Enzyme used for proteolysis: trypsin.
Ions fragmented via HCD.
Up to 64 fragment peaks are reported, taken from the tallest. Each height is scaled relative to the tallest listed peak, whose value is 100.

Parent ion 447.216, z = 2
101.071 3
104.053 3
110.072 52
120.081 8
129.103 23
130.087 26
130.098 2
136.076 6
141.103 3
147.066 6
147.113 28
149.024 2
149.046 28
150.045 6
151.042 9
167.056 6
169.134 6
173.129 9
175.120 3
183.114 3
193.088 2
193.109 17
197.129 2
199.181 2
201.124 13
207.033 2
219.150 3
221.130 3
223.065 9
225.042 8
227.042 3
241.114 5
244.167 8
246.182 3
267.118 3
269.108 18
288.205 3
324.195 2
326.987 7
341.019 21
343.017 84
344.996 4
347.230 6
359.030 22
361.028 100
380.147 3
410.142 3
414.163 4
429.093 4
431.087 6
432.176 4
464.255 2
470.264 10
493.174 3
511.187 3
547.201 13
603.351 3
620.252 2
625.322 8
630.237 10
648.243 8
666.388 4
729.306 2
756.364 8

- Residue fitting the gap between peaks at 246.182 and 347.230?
  Between the peaks lies a gap of 101.048, matching threonine (T), for which the residue mass is 101.048.

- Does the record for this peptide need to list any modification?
  No, there is none to report.

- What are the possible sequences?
  HMYDTVK (99%)

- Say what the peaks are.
  immonium M at 104.053, immonium H at 110.072, y1-H2O at 129.103, y1-NH3 at 130.087, immonium Y at 136.076, y1 at 147.113, a2 at 241.114, y2 at 246.182, b2 at 269.108, y3 at 347.230, int(YDT) at 380.147, int(MYD) at 410.142, b3-H2O at 414.163, b3 at 432.176, int(MYDT) at 511.187, b4 at 547.201, a5 at 620.252, y5 at 625.322, b5-H2O at 630.237, b5 at 648.243, b6-H2O at 729.306, y6 at 756.364